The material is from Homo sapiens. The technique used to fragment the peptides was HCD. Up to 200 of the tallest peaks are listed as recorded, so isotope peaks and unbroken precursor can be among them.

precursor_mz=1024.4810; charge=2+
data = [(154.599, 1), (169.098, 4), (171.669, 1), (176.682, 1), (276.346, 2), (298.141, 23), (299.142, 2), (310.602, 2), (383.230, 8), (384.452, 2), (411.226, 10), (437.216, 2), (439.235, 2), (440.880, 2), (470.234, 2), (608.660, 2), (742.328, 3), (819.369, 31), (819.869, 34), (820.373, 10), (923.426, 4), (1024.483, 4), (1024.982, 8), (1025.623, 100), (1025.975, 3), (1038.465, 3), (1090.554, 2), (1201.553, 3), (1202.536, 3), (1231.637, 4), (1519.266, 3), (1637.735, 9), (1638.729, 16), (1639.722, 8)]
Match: PAEIPGPGQYDSPDANTYR, probable
Theoretical neutral mass: 2046.9283 Da; Error: +9.3 ppm; Intensity explained: 58%; Bond coverage: 7 of 18; Order taken from the database: P1-A2, P5-G6, P7-Y10, S12-N16, T17-R19
Identified fragments: 439.235 -> y(3) | 923.426 -> y(8) | 1038.465 -> y(9) | 742.328 -> y(13)^2 | 1637.735 -> y(15) | 819.369 -> y(15)^2 | 169.098 -> b(2) | 298.141 -> b(3) | 411.226 -> b(4) | 383.230 -> a(4) | 1024.483 -> prec^2 | 437.216 -> int(PGPGQ) | 299.142 -> b(3) iso1 | 819.869 -> y(15)^2 iso1 | 820.373 -> y(15)^2 iso2 | 1024.982 -> prec^2 iso1 | 1638.729 -> y(15) iso1 | 1639.722 -> y(15) iso2